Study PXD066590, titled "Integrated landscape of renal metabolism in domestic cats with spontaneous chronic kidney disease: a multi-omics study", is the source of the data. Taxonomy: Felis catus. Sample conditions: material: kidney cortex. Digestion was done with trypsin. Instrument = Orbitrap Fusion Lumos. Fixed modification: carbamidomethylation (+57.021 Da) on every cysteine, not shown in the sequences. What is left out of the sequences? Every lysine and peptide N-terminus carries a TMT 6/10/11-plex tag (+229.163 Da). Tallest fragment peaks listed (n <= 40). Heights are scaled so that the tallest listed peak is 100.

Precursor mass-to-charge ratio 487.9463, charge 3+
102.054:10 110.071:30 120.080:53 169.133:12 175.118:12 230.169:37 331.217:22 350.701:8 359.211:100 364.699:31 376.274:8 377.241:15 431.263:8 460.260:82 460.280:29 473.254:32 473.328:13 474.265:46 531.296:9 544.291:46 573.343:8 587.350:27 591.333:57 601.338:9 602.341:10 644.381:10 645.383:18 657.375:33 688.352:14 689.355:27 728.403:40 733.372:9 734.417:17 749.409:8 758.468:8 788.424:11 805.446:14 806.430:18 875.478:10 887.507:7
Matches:
#1 AGN[Deamidated]ALAFLGLER - possible, 60%
Precursor neutral mass: 1460.817 Da
Fragment ions:
102.054 10 immonium E
110.071 30 unknown
120.080 53 immonium F
169.133 12 unknown
175.118 12 y1
230.169 37 cleaved tag
331.217 22 unknown
350.701 8 unknown
359.211 100 unknown
364.699 31 unknown
376.274 8 unknown
377.241 15 unknown
431.263 8 internal FLGL
460.260 82 unknown
460.280 29 unknown
473.254 32 b3
473.328 13 unknown
474.265 46 y4
531.296 9 unknown
544.291 46 b4
573.343 8 unknown
587.350 27 y5
591.333 57 unknown
601.338 9 unknown
602.341 10 unknown
644.381 10 unknown
645.383 18 unknown
657.375 33 b5
688.352 14 unknown
689.355 27 unknown
728.403 40 unknown
733.372 9 unknown
734.417 17 y6
749.409 8 unknown
758.468 8 unknown
788.424 11 y7-NH3
805.446 14 y7
806.430 18 unknown
875.478 10 b7
887.507 7 unknown